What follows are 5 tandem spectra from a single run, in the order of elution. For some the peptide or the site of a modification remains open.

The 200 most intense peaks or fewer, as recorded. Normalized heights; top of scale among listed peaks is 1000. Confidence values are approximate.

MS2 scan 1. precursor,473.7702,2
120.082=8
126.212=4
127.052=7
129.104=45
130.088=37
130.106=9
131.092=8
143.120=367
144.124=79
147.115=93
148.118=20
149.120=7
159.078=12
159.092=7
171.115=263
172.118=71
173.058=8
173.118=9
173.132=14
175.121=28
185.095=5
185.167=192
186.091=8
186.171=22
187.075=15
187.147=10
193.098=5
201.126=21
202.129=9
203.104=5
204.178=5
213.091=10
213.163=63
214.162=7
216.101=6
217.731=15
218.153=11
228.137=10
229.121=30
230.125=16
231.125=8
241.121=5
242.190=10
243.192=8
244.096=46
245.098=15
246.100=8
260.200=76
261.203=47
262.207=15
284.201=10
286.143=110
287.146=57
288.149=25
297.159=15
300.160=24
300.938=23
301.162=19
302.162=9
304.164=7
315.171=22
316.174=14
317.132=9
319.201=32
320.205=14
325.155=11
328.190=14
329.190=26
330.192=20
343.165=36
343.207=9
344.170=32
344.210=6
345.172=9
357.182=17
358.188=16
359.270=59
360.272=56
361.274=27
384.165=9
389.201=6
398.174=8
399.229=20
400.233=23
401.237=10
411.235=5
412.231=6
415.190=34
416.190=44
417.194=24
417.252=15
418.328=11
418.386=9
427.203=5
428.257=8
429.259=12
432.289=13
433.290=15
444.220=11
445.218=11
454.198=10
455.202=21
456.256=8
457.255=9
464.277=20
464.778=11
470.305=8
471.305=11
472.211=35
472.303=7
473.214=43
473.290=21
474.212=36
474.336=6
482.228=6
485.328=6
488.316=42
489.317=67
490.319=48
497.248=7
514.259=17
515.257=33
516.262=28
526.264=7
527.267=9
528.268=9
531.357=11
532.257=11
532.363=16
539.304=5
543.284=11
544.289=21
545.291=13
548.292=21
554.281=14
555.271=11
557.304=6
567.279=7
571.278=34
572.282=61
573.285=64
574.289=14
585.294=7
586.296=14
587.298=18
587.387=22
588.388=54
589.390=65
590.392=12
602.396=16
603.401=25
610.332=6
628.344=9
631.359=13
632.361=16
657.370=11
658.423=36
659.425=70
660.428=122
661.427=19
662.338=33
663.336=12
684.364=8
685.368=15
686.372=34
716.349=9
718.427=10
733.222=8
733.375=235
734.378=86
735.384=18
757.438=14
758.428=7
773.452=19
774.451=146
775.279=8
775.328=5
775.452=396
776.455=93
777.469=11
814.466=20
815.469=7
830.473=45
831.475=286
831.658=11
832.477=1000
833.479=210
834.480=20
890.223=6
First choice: LVANMLER selected as M+1 65%
Fragment ions:
175.121  y1
185.167  a2
186.171  a2 isotope
213.163  b2
284.201  b3
304.164  y2
417.252  y3
548.292  y4
662.338  y5
663.336  y5 isotope
716.349  y6-NH3
733.375  y6
734.378  y6 isotope
735.384  y6 2nd isotope

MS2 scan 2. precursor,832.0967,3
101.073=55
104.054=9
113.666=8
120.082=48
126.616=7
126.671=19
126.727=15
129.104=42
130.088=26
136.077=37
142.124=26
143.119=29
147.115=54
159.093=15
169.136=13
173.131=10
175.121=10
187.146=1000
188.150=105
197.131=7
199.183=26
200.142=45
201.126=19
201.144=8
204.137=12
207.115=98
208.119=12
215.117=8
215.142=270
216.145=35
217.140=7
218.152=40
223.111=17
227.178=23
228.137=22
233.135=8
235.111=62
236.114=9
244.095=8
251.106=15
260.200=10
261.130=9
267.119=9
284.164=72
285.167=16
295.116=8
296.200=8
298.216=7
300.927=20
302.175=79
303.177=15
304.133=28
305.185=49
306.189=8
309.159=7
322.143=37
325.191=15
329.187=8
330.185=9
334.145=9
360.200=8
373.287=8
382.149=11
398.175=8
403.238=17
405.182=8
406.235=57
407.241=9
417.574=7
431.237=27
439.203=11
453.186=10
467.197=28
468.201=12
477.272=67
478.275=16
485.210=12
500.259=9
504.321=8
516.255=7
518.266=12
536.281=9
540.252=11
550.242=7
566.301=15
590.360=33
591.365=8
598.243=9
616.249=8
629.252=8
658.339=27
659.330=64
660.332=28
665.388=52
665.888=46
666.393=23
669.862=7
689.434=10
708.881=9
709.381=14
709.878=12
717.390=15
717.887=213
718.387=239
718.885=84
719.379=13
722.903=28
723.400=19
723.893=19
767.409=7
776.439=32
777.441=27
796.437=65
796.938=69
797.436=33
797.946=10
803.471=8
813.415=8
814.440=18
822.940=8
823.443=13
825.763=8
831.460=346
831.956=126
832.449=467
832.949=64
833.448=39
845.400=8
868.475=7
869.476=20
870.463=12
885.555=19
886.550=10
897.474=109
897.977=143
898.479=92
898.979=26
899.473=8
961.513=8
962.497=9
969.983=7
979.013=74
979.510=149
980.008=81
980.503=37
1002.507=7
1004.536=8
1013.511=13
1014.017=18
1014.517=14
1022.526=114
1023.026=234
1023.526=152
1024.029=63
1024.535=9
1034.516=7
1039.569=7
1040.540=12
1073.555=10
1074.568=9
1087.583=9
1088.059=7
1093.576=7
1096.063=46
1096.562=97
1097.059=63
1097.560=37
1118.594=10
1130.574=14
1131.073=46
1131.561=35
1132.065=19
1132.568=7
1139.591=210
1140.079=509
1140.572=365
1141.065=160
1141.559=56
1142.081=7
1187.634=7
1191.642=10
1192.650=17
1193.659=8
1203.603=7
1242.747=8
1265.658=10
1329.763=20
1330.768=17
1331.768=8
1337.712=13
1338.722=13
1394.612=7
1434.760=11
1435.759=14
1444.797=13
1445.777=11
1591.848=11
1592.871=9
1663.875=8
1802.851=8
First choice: TISFSYMAFDSSNRPVVIATSAK selected as M+2 99%
Fragment ions:
104.054  immonium M
120.082  immonium F
129.104  y1-H2O
130.088  y1-NH3
136.077  immonium Y
147.115  y1
187.146  a2
188.150  a2 isotope
197.131  b2-H2O
200.142  y2-H2O
201.126  y2-NH3
201.144  y2-H2O isotope
207.115  int(SF-CO)
208.119  int(SF-CO) isotope
215.142  b2
216.145  b2 isotope
218.152  y2
223.111  int(SY-CO)
235.111  int(SF)
236.114  int(SF) isotope
251.106  int(SY)
267.119  int(YM-CO)
284.164  b3-H2O
285.167  b3-H2O isotope
295.116  int(YM)
296.200  int(PVV)
302.175  b3
303.177  b3 isotope
304.133  int(SFS-H2O)
305.185  y3
306.189  y3 isotope
322.143  int(SFS)
334.145  int(AFD)
382.149  int(SYM)
398.175  int(FSY)
406.235  y4
407.241  y4 isotope
431.237  b4-H2O
453.186  int(SYMA)
477.272  y5
478.275  y5 isotope
485.210  int(SFSY)
518.266  b5-H2O
536.281  b5
590.360  y6
591.365  y6 isotope
665.388  y13++
665.888  y13++ isotope
666.393  y13++ 2nd isotope
689.434  y7
722.903  y14++
723.400  y14++ isotope
796.437  y15++
796.938  y15++ isotope
797.436  y15++ 2nd isotope
822.940  y16-H2O++
823.443  y16-NH3++
825.763  precursor-NH3+++
885.555  y9
897.474  y17++
897.977  y17++ isotope
898.479  y17++ 2nd isotope
898.979  y17++ 3rd isotope
979.013  y18++
979.510  y18++ isotope
980.008  y18++ 2nd isotope
980.503  y18++ 3rd isotope
1013.511  y19-H2O++
1014.017  y19-NH3++
1014.517  y19-NH3++ isotope
1022.526  y19++
1023.026  y19++ isotope
1023.526  y19++ 2nd isotope
1024.029  y19++ 3rd isotope
1096.063  y20++
1096.562  y20++ isotope
1097.059  y20++ 2nd isotope
1097.560  y20++ 3rd isotope
1130.574  y21-H2O++
1131.073  y21-NH3++
1139.591  y21++
1242.747  y12
1329.763  y13
1330.768  y13 isotope
1331.768  y13 2nd isotope
1444.797  y14
1591.848  y15

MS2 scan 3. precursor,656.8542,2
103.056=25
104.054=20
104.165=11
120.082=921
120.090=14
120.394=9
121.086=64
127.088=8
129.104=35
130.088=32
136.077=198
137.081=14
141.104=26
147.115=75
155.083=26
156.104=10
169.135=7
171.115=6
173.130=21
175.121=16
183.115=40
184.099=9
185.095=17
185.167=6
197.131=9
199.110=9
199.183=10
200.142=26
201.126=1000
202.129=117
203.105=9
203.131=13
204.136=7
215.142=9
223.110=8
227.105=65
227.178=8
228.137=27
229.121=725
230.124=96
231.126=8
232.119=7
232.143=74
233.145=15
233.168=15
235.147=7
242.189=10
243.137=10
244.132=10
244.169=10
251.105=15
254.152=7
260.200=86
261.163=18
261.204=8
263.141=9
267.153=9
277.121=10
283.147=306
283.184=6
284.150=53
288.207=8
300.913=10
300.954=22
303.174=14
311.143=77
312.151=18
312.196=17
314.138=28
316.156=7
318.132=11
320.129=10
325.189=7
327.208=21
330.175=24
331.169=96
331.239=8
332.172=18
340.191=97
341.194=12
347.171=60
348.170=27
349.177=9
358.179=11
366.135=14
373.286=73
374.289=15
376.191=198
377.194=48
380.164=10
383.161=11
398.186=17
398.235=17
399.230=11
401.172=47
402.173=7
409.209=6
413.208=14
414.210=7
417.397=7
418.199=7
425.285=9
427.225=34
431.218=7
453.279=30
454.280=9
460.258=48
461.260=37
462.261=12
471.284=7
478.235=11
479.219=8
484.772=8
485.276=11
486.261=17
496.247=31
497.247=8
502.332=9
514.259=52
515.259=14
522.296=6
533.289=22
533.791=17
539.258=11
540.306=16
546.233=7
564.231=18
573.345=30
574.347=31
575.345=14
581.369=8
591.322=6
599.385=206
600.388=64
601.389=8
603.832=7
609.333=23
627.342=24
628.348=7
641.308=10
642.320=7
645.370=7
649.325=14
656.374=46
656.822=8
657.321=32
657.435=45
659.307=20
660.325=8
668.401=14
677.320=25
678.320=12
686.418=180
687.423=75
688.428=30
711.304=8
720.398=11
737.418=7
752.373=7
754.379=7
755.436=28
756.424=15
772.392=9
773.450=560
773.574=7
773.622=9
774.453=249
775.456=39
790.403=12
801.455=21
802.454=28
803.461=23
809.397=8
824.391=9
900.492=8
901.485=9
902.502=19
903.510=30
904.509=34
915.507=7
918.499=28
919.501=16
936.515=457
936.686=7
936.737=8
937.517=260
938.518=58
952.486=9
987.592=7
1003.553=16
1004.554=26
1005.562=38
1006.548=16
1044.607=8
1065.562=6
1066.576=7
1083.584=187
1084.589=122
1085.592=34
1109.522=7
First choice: DLFYSSPEILK selected as M+1 99%
Fragment ions:
120.082  immonium F
121.086  immonium F isotope
129.104  y1-H2O
130.088  y1-NH3
136.077  immonium Y
137.081  immonium Y isotope
147.115  y1
185.095  int(SP)
199.110  int(PE-CO)
199.183  int(IL-CO)
201.126  a2
202.129  a2 isotope
203.131  a2 2nd isotope
215.142  int(EI-CO)
223.110  int(YS-CO)
227.105  int(PE)
227.178  int(IL)
229.121  b2
230.124  b2 isotope
231.126  b2 2nd isotope
233.168  int(LF-CO)
242.189  y2-H2O
243.137  int(EI)
251.105  int(YS)
260.200  y2
261.163  int(LF)
261.204  y2 isotope
283.147  int(FY-CO)
284.150  int(FY-CO) isotope
311.143  int(FY)
314.138  int(SPE)
340.191  int(PEI)
341.194  int(PEI) isotope
358.179  b3-H2O
373.286  y3
374.289  y3 isotope
376.191  b3
377.194  b3 isotope
401.172  int(SSPE)
402.173  int(SSPE) isotope
427.225  int(SPEI)
453.279  int(PEIL)
454.280  int(PEIL) isotope
502.332  y4
533.289  y9-H2O++
533.791  y9-H2O++ isotope
539.258  b4
581.369  y5-H2O
599.385  y5
600.388  y5 isotope
601.389  y5 2nd isotope
668.401  y6-H2O
686.418  y6
687.423  y6 isotope
688.428  y6 2nd isotope
755.436  y7-H2O
756.424  y7-NH3
773.450  y7
774.453  y7 isotope
775.456  y7 2nd isotope
918.499  y8-H2O
919.501  y8-H2O isotope
936.515  y8
937.517  y8 isotope
938.518  y8 2nd isotope
1083.584  y9
1084.589  y9 isotope
1085.592  y9 2nd isotope

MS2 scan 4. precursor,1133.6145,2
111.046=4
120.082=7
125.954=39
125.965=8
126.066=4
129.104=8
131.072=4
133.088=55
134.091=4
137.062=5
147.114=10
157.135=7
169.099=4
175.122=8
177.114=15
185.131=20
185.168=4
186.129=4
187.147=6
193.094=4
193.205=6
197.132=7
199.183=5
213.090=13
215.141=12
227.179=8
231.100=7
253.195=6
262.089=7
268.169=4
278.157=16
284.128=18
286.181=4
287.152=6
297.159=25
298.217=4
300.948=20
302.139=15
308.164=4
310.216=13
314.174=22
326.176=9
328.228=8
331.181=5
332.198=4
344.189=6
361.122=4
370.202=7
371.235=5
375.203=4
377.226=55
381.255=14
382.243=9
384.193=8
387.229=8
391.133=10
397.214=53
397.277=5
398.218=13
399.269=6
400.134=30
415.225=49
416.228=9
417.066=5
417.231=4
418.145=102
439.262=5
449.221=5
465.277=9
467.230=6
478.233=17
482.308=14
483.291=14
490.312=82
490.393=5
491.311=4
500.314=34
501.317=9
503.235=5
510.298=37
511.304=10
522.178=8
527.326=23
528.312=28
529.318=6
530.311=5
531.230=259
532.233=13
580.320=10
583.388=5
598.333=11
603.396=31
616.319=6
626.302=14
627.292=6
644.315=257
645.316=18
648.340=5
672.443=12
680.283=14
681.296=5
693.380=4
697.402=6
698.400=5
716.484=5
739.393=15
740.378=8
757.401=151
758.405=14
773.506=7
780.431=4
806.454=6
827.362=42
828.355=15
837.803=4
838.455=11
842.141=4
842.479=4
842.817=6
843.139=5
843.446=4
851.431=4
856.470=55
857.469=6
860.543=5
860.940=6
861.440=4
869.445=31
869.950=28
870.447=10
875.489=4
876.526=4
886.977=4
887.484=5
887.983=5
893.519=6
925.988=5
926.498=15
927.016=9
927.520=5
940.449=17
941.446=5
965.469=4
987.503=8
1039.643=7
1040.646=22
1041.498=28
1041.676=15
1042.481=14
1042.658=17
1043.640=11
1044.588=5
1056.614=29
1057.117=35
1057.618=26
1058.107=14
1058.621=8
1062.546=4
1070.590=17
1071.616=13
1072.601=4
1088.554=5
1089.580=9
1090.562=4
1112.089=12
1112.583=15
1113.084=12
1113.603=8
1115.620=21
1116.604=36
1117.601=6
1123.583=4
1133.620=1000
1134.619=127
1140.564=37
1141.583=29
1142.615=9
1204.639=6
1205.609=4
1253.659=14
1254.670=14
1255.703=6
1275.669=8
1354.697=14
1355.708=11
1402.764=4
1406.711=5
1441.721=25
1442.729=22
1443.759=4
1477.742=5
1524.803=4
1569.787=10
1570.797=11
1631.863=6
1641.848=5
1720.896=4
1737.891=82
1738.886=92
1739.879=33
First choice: LAETLPAQSTIVTIFSDSSER selected as M+1 90%
Fragment ions:
120.082  immonium F
157.135  a2
175.122  y1
185.131  b2
284.128  int(AET-H2O)
286.181  a3
297.159  int(PAQ)
302.139  int(AET)
314.174  b3
326.176  int(ETL-H2O)
344.189  int(ETL)
384.193  int(PAQS)
387.229  a4
397.214  b4-H2O
398.218  b4-H2O isotope
415.225  b4
416.228  b4 isotope
417.231  b4 2nd isotope
478.233  y4
500.314  a5
501.317  a5 isotope
510.298  b5-H2O
511.304  b5-H2O isotope
528.312  b5
529.318  b5 isotope
680.283  y6
806.454  b8-H2O
827.362  y7
860.940  y16-NH3++
861.440  y16-NH3++ isotope
869.445  y16++
869.950  y16++ isotope
870.447  y16++ 2nd isotope
925.988  y17++
940.449  y8
941.446  y8 isotope
1041.498  y9
1140.564  y10
1253.659  y11
1254.670  y11 isotope
1354.697  y12
1355.708  y12 isotope
1441.721  y13
1442.729  y13 isotope
1569.787  y14
1570.797  y14 isotope
1737.891  y16
1738.886  y16 isotope
1739.879  y16 2nd isotope

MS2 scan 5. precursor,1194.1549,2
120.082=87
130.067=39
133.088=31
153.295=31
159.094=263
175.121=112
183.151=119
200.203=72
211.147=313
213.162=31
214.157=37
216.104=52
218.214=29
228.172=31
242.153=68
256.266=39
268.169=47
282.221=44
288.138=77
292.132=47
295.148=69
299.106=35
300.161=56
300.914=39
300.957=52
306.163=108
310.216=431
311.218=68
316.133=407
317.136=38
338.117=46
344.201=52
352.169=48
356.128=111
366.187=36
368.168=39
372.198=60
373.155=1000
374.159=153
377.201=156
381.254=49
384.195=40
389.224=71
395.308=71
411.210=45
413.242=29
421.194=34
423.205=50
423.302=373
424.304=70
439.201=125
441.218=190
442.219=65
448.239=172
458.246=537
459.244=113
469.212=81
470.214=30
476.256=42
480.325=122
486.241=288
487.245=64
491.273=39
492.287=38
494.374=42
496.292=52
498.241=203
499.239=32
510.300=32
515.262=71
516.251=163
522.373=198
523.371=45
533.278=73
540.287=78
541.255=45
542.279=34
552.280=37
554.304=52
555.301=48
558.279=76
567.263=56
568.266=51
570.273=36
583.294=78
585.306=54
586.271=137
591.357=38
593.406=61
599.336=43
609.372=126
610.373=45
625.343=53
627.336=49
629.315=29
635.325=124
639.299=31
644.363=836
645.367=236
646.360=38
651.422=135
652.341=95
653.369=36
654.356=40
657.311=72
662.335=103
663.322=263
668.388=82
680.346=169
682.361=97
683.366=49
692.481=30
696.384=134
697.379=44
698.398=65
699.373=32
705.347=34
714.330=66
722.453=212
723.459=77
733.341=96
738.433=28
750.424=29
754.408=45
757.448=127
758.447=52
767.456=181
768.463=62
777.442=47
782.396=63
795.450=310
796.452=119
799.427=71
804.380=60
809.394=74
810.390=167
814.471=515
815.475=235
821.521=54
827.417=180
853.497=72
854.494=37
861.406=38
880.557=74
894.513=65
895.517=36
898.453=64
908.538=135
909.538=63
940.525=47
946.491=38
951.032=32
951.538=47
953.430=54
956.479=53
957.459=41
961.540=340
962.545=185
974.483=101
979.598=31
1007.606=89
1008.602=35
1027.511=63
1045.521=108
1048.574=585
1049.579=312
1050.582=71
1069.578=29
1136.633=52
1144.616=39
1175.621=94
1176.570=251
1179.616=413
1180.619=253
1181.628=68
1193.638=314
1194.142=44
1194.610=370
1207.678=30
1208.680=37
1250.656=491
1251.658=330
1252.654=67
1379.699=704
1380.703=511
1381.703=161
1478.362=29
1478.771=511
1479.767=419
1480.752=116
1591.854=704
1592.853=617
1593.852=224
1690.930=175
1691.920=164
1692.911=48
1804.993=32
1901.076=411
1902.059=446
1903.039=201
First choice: WEGLPLVLVEAMSFGLPVAAMR selected as M+1 99%
Fragment ions:
120.082  immonium F
159.094  immonium W
175.121  y1
183.151  int(LP-CO)
211.147  int(LP)
213.162  int(LV)
242.153  int(VAA)
268.169  int(GLP)
288.138  a2
292.132  int(SFG)
300.161  int(EGL)
306.163  y2
310.216  int(PLV)
311.218  int(PLV) isotope
316.133  b2
317.136  b2 isotope
373.155  b3
374.159  b3 isotope
377.201  y3
381.254  int(GLPL)
413.242  int(LVEA)
423.302  int(LPLV)
424.304  int(LPLV) isotope
448.239  y4
458.246  a4
486.241  b4
487.245  b4 isotope
522.373  int(PLVLV)
523.371  int(PLVLV) isotope
555.301  a5
583.294  b5
627.336  y6-NH3
644.363  y6
645.367  y6 isotope
668.388  a6
696.384  b6
757.448  y7
758.447  y7 isotope
767.456  a7
768.463  a7 isotope
777.442  b7-H2O
795.450  b7
796.452  b7 isotope
814.471  y8
815.475  y8 isotope
908.538  b8
909.538  b8 isotope
951.032  y18++
951.538  y18++ isotope
961.540  y9
962.545  y9 isotope
1007.606  b9
1008.602  b9 isotope
1048.574  y10
1049.579  y10 isotope
1050.582  y10 2nd isotope
1179.616  y11
1180.619  y11 isotope
1181.628  y11 2nd isotope
1207.678  b11
1208.680  b11 isotope
1250.656  y12
1251.658  y12 isotope
1252.654  y12 2nd isotope
1379.699  y13
1380.703  y13 isotope
1381.703  y13 2nd isotope
1478.771  y14
1479.767  y14 isotope
1591.854  y15
1592.853  y15 isotope
1593.852  y15 2nd isotope
1690.930  y16
1691.920  y16 isotope
1692.911  y16 2nd isotope
1901.076  y18

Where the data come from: The sample: material: bacterial cells; medium: meat simulation medium; time: exponential growth phase. Proteolysis: trypsin. Fragmentation by HCD; spectra measured on Q Exactive HF-X.